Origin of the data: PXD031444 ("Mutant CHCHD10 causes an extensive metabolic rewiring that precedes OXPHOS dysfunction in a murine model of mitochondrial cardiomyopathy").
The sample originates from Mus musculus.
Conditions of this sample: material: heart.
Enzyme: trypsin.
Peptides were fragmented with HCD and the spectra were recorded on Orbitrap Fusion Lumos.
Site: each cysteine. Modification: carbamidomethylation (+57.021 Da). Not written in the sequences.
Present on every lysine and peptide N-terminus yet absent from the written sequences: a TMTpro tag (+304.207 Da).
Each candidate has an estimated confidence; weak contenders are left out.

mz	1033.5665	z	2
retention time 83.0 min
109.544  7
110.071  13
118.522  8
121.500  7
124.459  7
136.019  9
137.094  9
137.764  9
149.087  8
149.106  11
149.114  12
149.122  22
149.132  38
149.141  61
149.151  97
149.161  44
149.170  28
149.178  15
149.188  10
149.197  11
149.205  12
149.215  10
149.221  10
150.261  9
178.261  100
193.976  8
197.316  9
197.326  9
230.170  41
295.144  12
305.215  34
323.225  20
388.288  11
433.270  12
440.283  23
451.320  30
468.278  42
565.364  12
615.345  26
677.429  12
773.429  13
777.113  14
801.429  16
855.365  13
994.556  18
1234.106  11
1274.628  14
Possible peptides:
- YFWTGLSDVQNK, probability 0.99
Modified residues: only the fixed ones | Chemical formula: C84[13C]14H146N18[15N]4O26 | Calculated mass: 2065.1130 Da | Precursor error: +2.6 ppm | Explained intensity: 24% | Neutral mass: 2065.118 Da | Order taken from the database: T4-L6, S7-D8, V9-Q10
Assignments: cleaved tag at 305.215, a1 at 440.283, y1 at 451.320, b1 at 468.278, y2 at 565.364, b2 at 615.345, a3 at 773.429, b3 at 801.429, y6 at 994.556, b8 at 1274.628